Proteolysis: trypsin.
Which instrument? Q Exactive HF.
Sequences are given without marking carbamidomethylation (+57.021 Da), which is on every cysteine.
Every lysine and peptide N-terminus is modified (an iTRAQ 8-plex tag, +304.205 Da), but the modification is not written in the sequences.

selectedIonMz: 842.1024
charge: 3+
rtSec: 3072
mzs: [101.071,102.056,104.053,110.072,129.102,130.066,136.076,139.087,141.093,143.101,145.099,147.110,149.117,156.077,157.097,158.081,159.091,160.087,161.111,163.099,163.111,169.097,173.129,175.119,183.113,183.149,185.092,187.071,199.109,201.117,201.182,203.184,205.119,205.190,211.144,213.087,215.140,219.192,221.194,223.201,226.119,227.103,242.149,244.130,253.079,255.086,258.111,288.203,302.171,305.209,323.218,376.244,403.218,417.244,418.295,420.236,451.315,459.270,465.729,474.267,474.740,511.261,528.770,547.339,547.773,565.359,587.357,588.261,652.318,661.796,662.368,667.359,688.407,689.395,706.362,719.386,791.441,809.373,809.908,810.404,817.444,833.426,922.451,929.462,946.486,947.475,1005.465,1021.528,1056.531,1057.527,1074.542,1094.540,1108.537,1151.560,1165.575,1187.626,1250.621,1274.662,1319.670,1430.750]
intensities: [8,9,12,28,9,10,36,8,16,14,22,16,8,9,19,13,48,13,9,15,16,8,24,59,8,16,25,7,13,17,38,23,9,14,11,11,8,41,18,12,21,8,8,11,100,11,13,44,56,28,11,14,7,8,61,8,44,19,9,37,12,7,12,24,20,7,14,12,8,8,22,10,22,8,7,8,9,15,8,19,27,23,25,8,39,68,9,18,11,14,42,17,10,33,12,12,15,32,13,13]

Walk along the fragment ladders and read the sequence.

Converting the precursor at m/z 842.1024 (3+) to neutral mass gives 2523.285 Da.

From a start of water plus a proton (19.018), the y ions read from the C-terminal end:
y1 175.119: +156.101 = R
y2 288.203: +113.084 = L/I
y3 417.244: +129.041 = E
y4 474.267: +57.023 = G
y5 587.357: +113.090 = L/I
y6 688.407: +101.050 = T
y7 817.444: +129.037 = E
y8 946.486: +129.042 = E
y9 1074.542: +128.056 = Q
y10 1187.626: +113.084 = L/I
y11 1274.662: +87.036 = S
y(n) 1430.750: +156.088 = a gap that fits R, or G + V (order open)
From: last y ion; to: whole peptide (MH+); difference: 1093.54 = an open gap

Series: b; read from: N-terminus; start: a proton (1.007):
b1 418.295: +417.288 = L/I with the terminal +304.21
b2 547.339: +129.044 = E
b3 662.368: +115.029 = D
b4 719.386: +57.018 = G
b5 833.426: +114.040 = N
b6 947.475: +114.049 = N
b7 1094.540: +147.065 = F
b8 1151.560: +57.020 = G
b9 1250.621: +99.061 = V

The matched peptide reads IEDGNNFGVSIQEETLGEIR and has a calculated mass of 2523.276 Da. Caveat: nothing in these steps tells L from I.

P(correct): 99%
Peak assignments: 175.119 is y1 +R | 288.203 is y2 +I | 417.244 is y3 +E | 474.267 is y4 +G | 587.357 is y5 +L | 688.407 is y6 +T | 817.444 is y7 +E | 946.486 is y8 +E | 1074.542 is y9 +Q | 1187.626 is y10 +I | 1274.662 is y11 +S | 1430.750 is y13 +GV | 418.295 is b1 +I | 547.339 is b2 +E | 662.368 is b3 +D | 719.386 is b4 +G | 833.426 is b5 +N | 947.475 is b6 +N | 1094.540 is b7 +F | 1151.560 is b8 +G | 1250.621 is b9 +V | 1056.531 is y9-H2O | 1057.527 is y9-NH3 | 528.770 is y9-H2O²⁺ | 929.462 is b6-H2O | 1319.670 is b10-H2O | 226.119 is internal GVS-H2O | 244.130 is internal GVS | 101.071 is imm. Q | 102.056 is imm. E